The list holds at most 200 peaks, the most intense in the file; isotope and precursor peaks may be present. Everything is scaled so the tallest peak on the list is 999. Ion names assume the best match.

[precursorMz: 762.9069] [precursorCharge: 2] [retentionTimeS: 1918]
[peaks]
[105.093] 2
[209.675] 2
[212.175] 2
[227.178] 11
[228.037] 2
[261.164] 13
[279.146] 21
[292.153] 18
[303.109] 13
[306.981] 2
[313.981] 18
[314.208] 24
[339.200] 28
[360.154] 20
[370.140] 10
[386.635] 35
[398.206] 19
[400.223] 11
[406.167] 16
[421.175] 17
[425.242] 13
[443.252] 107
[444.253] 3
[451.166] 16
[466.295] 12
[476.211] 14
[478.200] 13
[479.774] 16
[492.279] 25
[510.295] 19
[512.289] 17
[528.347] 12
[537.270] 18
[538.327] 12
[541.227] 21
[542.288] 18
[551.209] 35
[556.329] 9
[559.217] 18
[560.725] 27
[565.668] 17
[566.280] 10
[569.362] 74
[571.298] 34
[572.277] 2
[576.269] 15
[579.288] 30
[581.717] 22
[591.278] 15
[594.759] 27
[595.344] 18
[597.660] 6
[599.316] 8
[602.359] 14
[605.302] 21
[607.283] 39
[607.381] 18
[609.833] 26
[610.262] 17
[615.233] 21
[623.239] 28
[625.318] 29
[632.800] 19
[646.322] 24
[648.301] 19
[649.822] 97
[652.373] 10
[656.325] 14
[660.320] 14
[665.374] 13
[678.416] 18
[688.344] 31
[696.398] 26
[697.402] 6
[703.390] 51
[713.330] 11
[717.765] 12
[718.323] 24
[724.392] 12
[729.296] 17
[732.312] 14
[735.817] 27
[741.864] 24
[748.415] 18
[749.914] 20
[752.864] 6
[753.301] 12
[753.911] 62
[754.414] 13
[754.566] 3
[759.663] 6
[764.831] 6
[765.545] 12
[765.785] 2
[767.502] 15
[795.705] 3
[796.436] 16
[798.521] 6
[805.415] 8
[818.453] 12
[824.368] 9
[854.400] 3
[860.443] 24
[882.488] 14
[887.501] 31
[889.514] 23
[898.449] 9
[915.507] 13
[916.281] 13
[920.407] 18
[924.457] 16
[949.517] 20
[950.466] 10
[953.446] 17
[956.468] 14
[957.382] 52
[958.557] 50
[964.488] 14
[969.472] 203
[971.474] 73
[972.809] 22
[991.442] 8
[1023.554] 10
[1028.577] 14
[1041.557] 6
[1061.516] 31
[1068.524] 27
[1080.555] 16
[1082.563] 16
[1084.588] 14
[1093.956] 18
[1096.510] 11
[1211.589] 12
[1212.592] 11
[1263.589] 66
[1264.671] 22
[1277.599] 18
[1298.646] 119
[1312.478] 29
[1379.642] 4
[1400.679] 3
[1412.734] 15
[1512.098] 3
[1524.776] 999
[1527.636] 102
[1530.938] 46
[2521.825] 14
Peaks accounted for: 510.30: y_4 | 625.32: y_5 | 724.39: y_6 | 969.47: y_8 | 1082.56: y_9 | 1211.59: y_10 | 1298.65: y_11 | 649.82: y_11(2+) | 227.18: b_2 | 314.21: b_3 | 443.25: b_4 | 556.33: b_5 | 492.28: y_4-H2O | 425.24: b_4-H2O | 538.33: b_5-H2O | 882.49: b_8-H2O | 753.91: precursor-H2O(2+) | 444.25: b_4+i | 754.41: precursor-H2O(2+)+i | 1212.59: y_10+i
Peptide call: ILSEIC[Propionamide]AVDYISK
How sure: 70%
Other contenders: none of these (confidence 30%)

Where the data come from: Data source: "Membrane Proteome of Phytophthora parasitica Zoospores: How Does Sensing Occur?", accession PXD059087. The sample is from Phytophthora nicotianae. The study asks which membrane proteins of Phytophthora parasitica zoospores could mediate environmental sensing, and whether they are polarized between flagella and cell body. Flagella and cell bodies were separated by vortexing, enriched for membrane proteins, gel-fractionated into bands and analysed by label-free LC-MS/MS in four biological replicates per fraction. Sample details: material: zoospore flagella membrane fraction; time: zoospore stage; medium: V8 liquid medium, then 2% water agar for 7 days, zoospores released in water; extract: membrane-enriched (Mem-PER), SDS-PAGE gel band in-gel tryptic digest. Proteolysis: trypsin. Data were collected on timsTOF Pro.